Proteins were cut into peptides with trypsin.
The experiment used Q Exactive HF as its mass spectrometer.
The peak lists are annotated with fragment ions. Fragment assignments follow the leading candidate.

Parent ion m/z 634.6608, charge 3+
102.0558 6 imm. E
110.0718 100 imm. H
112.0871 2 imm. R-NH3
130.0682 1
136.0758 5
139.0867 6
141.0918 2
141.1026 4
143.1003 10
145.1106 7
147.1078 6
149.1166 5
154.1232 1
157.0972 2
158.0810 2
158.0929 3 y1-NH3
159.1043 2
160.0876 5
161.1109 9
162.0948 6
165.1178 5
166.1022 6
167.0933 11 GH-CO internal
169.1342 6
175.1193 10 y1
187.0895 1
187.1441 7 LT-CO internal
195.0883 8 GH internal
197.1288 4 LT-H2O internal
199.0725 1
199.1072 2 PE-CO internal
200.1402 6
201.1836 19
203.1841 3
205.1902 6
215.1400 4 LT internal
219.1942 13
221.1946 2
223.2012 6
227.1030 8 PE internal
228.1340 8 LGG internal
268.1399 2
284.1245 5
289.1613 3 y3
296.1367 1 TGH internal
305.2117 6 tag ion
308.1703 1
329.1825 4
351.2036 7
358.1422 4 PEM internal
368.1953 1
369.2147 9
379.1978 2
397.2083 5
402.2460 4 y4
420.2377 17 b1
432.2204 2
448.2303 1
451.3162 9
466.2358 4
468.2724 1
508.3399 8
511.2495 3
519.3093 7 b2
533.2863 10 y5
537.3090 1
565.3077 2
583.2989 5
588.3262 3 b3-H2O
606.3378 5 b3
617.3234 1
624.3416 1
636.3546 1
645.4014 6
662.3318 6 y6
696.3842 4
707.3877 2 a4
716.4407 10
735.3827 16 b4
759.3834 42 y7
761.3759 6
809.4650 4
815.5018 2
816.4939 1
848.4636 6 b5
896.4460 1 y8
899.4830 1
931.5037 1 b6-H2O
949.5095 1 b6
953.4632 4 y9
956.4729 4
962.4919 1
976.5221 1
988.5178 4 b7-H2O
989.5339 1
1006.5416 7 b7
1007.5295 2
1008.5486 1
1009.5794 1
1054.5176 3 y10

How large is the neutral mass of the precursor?
Applying (m/z − 1.00728) × 3 yields 1900.961 Da.

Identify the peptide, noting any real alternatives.
[iTRAQ8plex]-DVSELTGHPEMLGGR
Match confidence: near certain, 99%

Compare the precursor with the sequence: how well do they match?
The calculated m/z equals 634.6613; accordingly, the error equals -0.7 ppm.